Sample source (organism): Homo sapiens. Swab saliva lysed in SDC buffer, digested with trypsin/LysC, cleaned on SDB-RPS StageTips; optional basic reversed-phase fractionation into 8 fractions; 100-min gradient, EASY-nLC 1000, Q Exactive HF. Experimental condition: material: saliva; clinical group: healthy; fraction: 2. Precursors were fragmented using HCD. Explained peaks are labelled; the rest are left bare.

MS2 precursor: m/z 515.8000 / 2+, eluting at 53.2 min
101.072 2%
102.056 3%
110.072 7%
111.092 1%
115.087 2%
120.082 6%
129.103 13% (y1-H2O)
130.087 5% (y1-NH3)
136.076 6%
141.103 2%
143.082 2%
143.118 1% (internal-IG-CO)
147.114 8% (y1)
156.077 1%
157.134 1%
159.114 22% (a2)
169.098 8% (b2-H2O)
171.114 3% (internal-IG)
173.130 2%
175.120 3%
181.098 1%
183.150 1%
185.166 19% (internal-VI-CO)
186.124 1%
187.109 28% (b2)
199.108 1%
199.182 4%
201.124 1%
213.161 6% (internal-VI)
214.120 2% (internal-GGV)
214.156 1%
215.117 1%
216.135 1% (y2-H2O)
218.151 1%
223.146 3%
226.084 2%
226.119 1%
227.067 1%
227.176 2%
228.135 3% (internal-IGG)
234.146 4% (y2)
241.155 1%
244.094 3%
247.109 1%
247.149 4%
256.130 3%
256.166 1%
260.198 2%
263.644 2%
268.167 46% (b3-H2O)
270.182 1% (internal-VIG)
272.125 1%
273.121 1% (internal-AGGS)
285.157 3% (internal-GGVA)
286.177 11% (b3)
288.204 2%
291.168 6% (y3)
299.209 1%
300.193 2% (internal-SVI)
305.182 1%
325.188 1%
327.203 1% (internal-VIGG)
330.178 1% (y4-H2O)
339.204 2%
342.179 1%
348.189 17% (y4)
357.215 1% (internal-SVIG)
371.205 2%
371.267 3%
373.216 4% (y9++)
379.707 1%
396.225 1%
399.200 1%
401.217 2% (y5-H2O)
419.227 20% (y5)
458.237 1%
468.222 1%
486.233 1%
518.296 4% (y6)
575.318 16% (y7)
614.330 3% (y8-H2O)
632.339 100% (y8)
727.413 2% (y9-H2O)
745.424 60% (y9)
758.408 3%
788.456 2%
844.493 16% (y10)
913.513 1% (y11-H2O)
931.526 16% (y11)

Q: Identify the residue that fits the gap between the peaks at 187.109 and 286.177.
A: Observed 99.068, residue mass 99.068, matched to valine (V).

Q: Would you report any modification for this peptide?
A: No modifications to list.

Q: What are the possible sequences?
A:
1) VSVIGGVAGGSK (very high)

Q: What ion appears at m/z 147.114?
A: The peak at m/z 147.114 belongs to y1, i.e. the last residue (K), charge 1+.

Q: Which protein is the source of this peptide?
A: Puromycin-sensitive aminopeptidase (NPEPPS, P55786), residues 810 to 821.